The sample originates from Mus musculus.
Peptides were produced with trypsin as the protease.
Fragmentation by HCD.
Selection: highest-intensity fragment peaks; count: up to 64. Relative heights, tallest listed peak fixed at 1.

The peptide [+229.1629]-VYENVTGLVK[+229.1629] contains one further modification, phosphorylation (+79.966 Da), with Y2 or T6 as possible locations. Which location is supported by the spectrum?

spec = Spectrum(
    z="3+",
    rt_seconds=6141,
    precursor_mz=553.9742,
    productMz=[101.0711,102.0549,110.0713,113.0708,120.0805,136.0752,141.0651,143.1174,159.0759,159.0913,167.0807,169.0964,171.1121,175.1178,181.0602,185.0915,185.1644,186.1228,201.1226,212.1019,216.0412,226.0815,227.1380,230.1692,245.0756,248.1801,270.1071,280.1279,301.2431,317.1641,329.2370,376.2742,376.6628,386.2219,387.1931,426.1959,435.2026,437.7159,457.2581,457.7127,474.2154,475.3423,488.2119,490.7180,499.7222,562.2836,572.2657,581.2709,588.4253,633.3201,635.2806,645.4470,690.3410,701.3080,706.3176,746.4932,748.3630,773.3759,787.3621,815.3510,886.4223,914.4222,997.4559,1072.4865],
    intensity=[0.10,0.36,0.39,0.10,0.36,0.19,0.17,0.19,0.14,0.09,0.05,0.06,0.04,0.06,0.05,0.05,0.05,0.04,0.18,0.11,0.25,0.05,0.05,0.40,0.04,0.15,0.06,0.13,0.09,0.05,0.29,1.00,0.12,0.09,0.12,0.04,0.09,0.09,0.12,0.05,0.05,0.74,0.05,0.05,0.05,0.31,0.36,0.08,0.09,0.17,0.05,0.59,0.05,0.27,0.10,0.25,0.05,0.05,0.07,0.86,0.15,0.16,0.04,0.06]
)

The modification must be on Y2, not on T6, to fit b2 at 572.2657, b3 at 701.3080 and b4 at 815.3510. The modification is assigned to Y2: [+229.1629]-VY[+79.9663]ENVTGLVK[+229.1629].

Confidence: 99%
Annotation: E immonium (102.05), Y immonium (136.08), int TG-H2O (141.07), int GL-CO (143.12), int TG (159.08), int GL (171.11), int VT (201.12), Y(ph) immonium (216.04), cleaved tag (230.17), a1 (301.24), b1 (329.24), y1 (376.27), y2 (475.34), b2 (572.27), y3 (588.43), y4 (645.45), b3 (701.31), y5 (746.49), b4 (815.35), a5 (886.42), b5 (914.42), b6-H2O (997.46), b7 (1072.49)